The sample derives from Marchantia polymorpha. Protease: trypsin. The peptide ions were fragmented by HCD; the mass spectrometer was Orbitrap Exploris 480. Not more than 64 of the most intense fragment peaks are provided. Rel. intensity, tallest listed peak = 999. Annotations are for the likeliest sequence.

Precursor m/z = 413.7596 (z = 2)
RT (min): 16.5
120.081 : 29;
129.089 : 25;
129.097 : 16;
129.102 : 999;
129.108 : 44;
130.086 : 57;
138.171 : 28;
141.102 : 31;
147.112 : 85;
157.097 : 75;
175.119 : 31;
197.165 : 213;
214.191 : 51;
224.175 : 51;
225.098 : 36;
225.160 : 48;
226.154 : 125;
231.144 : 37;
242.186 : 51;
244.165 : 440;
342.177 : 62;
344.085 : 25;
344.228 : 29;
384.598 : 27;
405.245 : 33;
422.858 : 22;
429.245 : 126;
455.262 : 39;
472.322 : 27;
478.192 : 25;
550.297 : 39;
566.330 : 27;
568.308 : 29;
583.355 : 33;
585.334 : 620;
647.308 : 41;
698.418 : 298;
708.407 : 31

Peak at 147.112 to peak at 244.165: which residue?
The spacing of 97.053 matches proline (P), whose residue mass is 97.053.

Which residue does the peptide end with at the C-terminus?
Lysine (K)

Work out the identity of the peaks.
[(147.112, "y1 +K"), (244.165, "y2 +P"), (429.245, "y4 +GQ"), (585.334, "y6 +GV"), (698.418, "y7 +I"), (242.186, "b2 +KI"), (583.355, "b6"), (129.102, "y1-H2O"), (130.086, "y1-NH3"), (226.154, "y2-H2O"), (568.308, "y6-NH3"), (224.175, "b2-H2O"), (225.160, "b2-NH3"), (566.330, "b6-NH3"), (214.191, "a2"), (405.245, "parent-NH3 2+"), (157.097, "GV internal"), (342.177, "GVGQ internal")]

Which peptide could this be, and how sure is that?
KIGVGQPK - almost certain

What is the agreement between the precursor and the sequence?
Theory gives m/z 413.7609; the error is then -3.1 ppm.